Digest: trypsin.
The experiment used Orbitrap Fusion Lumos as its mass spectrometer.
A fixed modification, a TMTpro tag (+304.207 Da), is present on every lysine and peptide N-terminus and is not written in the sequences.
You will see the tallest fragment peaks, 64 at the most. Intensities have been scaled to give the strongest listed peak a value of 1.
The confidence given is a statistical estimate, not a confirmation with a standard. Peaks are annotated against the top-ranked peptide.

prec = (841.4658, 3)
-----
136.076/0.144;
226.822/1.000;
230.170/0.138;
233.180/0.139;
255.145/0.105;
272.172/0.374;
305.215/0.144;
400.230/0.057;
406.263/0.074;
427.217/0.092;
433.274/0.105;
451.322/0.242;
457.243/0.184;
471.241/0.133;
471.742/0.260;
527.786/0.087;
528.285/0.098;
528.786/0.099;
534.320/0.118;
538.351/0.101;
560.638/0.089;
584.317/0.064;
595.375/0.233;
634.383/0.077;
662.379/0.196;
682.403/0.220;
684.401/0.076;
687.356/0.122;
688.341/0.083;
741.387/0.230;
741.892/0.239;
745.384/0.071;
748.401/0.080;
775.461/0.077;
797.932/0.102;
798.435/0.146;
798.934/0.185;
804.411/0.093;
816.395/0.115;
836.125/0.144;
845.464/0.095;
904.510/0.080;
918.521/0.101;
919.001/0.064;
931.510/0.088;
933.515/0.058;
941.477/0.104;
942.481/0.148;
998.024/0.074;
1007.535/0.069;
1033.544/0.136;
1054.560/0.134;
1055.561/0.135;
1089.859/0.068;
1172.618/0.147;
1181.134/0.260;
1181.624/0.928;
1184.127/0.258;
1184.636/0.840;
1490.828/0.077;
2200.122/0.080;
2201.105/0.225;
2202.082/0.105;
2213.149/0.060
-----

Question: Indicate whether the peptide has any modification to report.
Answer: The answer is no.

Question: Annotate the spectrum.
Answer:
* 272.172 = y2
* 400.230 = y3
* 687.356 = y5
* 816.395 = y6
* 406.263 = b1
* 534.320 = b2
* 662.379 = b3
* 775.461 = b4
* 904.510 = b5
* 1033.544 = b6
* 918.521 = b10^2+
* 255.145 = y2-17
* 634.383 = a3
* 305.215 = tag ion

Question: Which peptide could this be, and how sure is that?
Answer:
  TQQIEELQKEWTQPR [confident, 99%]
Probably co-isolated: QAQDGHLPTLDLTASTGISDTSYSGSK (4+, m/z 840.44): y1 451.322, y2 538.351, y3 595.375, y4 682.403, b5 804.411, y5 845.464, b6 941.477, b7 1054.560